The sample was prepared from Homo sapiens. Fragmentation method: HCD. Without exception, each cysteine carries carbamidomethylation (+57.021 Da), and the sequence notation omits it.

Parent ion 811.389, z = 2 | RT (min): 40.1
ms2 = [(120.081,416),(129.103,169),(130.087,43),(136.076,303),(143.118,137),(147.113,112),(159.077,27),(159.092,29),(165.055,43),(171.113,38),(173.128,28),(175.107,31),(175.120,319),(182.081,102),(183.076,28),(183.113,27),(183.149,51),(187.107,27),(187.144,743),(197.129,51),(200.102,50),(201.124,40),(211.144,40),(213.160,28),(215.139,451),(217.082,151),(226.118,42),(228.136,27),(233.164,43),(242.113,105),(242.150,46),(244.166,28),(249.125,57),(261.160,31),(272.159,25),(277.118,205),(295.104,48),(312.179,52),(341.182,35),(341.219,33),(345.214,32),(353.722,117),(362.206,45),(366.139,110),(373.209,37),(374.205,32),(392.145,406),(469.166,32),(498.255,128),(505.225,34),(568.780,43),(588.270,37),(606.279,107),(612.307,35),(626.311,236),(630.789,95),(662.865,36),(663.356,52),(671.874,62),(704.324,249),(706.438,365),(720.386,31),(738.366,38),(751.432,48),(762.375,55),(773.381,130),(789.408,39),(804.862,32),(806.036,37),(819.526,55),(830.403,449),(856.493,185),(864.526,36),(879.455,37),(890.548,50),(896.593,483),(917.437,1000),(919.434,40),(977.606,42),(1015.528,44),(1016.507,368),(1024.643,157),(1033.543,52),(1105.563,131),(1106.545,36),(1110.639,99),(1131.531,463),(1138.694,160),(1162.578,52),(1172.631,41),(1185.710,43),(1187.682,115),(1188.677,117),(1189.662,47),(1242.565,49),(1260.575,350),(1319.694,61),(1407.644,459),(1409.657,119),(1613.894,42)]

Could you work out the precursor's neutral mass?
1620.763 Da, which is the difference m/z − 1.00728 multiplied by 2.

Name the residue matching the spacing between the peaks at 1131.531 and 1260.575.
The separation is 129.044, consistent with glutamate (E) at residue mass 129.043.

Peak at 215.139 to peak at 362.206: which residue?
Taking the difference yields 147.067, in agreement with phenylalanine (F), residue mass 147.068.

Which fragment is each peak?
917.44 -> y8+; 187.14 -> a2+; 1131.53 -> y10+; 1407.64 -> y12+; 215.14 -> b2+; 830.40 -> y7+; 120.08 -> Imm-F; 392.15 -> internal FED; 1016.51 -> y9+; 1260.58 -> y11+; 175.12 -> y1+; 704.32 -> y12++; 626.31 -> y5+; 277.12 -> internal FE; 773.38 -> y6+; 498.26 -> y3+; 606.28 -> b5+; 630.79 -> y11++; 249.13 -> internal FE-CO; 312.18 -> y2+; 197.13 -> b2-H2O+; 1242.57 -> y11-H2O+; 362.21 -> b3+; 233.16 -> internal IF-CO; 588.27 -> b5-H2O+; 505.23 -> internal IFED; 261.16 -> internal IF; 159.09 -> Imm-W; 187.11 -> internal VS

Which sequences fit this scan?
{"TIFEDVSGFGAWHR": "99%"}

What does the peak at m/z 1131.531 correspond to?
m/z 1131.531 = y10+; the last 10 residues (DVSGFGAWHR), charge 1+.

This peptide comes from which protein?
Anillin (ANLN, Q9NQW6), residues 991 to 1004.

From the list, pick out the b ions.
b2, b3 and b5.